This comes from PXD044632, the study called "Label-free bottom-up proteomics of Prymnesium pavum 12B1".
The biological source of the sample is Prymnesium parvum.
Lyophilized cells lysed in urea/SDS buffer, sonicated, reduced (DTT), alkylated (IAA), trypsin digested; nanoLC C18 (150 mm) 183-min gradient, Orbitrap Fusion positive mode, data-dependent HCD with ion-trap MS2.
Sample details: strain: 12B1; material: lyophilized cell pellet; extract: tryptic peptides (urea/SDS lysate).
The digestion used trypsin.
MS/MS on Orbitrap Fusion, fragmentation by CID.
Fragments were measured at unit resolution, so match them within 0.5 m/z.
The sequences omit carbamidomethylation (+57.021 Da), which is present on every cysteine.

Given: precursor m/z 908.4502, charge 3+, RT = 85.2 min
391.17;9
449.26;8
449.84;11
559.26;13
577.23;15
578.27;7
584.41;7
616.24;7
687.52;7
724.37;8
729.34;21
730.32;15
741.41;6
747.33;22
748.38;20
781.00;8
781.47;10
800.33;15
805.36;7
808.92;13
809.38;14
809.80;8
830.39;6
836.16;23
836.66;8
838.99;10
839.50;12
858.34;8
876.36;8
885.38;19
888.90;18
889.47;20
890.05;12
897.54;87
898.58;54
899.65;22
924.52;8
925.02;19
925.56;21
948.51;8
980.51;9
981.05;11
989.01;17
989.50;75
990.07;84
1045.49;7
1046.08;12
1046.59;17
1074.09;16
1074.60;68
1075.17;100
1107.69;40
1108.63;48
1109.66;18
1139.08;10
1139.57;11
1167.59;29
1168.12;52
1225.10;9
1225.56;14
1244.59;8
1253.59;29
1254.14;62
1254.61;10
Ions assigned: 897.54 -> y(9) | 989.50 -> y(19)^2 | 898.58 -> y(9) M+1 | 1107.69 -> y(11) | 1253.59 -> y(25)^2 | 1167.59 -> y(23)^2 | 747.33 -> b(8) | 729.34 -> b(8)-H2O | 889.47 -> y(17)^2 | 1074.09 -> y(21)^2 | 577.23 -> b(6) | 808.92 -> b(16)^2 | 559.26 -> b(6)-H2O | 1139.08 -> y(22)^2 | 1225.10 -> y(24)^2 | 391.17 -> b(4) | 781.00 -> y(15)^2 | 449.26 -> y(9)^2 | 858.34 -> b(9)-H2O | 924.52 -> y(18)^2 | 876.36 -> b(9) | 616.24 -> b(7)-H2O | 578.27 -> b(6) M+1 | 1045.49 -> y(20)^2
Candidate: AFGDGEGIEATDSTHQPLPPLTATAVK
Reliability: 0.99
Modifications: none
Chemical formula: C119H187N31O42
Mass error: -6.0 ppm
Explained intensity: 38%
Cleavages seen: 12 of 26
Source protein: enoyl-[acyl-carrier-protein] reductase (AB1Y20_017248, A0AB34JLX0)
Position in protein: 164-190
Organism: Prymnesium parvum
Neutral mass: 2722.329 Da